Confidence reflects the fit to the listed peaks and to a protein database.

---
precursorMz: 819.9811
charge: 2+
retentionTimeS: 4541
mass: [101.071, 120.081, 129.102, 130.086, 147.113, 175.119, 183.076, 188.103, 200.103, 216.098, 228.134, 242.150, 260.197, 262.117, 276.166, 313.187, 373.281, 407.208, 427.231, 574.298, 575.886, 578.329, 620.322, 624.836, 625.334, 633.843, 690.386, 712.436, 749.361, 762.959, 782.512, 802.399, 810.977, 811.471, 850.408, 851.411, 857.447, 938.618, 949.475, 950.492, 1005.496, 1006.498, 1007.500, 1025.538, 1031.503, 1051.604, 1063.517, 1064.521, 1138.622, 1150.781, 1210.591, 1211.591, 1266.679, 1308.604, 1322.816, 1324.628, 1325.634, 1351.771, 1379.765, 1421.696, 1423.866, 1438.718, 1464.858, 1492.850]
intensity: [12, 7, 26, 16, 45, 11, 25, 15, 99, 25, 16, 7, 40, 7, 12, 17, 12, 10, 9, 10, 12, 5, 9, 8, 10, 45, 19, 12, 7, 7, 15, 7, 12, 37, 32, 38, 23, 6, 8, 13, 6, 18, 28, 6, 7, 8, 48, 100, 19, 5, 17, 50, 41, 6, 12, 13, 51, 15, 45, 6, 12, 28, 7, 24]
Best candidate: NTTGDVLRPALQIIK 0.99
Monoisotopic mass: 1637.9465 Da
Error: +0.7 ppm
Bond coverage: 11 of 14
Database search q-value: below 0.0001
Measured neutral mass: 1637.948 Da
Residues the ladder does not order: G4-D5, V6-L7, P9-A10
Peak identities: 101.07 -> Imm-Q; 129.10 -> y1-H2O; 130.09 -> y1-NH3; 147.11 -> y1; 188.10 -> a2; 216.10 -> b2; 260.20 -> y2; 373.28 -> y3; 575.89 -> y10²⁺; 624.84 -> b12-H2O²⁺; 625.33 -> b12-NH3²⁺; 633.84 -> b12²⁺; 690.39 -> b13²⁺; 712.44 -> y13²⁺; 762.96 -> y14²⁺; 782.51 -> y7; 810.98 -> precursor-H2O²⁺; 811.47 -> precursor-NH3²⁺; 857.45 -> b8; 938.62 -> y8; 1025.54 -> b10; 1138.62 -> b11; 1266.68 -> b12; 1322.82 -> y12; 1351.77 -> a13; 1379.77 -> b13; 1423.87 -> y13; 1464.86 -> a14; 1492.85 -> b14
Probably co-isolated: AQLNFGGVTENVMTR, 2+, precursor 818.91. Ions: 175.12 -> y1; 200.10 -> b2; 276.17 -> y2; 313.19 -> b3; 407.21 -> y3; 427.23 -> b4; 574.30 -> b5; 620.32 -> y5; 749.36 -> y6; 850.41 -> y7; 949.48 -> y8; 1006.50 -> y9; 1063.52 -> y10; 1210.59 -> y11; 1324.63 -> y12

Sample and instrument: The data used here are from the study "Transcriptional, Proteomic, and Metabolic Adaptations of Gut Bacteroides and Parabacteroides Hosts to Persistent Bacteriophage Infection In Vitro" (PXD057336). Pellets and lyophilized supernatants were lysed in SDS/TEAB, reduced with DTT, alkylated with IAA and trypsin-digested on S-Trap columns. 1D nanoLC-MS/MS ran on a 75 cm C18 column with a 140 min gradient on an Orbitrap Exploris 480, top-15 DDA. The digest was prepared with trypsin. Spectra were acquired by HCD fragmentation; the instrument was Orbitrap Exploris 480.